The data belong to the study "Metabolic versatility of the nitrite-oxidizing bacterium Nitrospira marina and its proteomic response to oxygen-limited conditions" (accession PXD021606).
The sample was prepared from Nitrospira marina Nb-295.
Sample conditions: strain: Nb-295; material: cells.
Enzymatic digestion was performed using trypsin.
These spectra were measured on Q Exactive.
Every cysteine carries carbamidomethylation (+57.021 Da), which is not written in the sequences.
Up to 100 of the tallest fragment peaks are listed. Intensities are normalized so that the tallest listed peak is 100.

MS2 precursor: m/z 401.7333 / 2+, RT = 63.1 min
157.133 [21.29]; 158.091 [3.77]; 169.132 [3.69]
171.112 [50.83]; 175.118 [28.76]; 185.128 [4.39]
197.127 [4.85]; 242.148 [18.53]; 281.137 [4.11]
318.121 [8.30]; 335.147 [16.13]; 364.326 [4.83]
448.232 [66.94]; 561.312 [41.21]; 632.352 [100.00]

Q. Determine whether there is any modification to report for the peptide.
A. No.

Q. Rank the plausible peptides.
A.
- GLAILCR 99%

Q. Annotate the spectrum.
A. 175.118 y1; 335.147 y2; 448.232 y3; 561.312 y4; 632.352 y5; 171.112 b2; 242.148 b3; 158.091 y1-NH3; 318.121 y2-NH3; 157.133 internal LA-CO; 185.128 internal LA

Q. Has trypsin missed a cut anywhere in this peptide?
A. Missed sites: 0.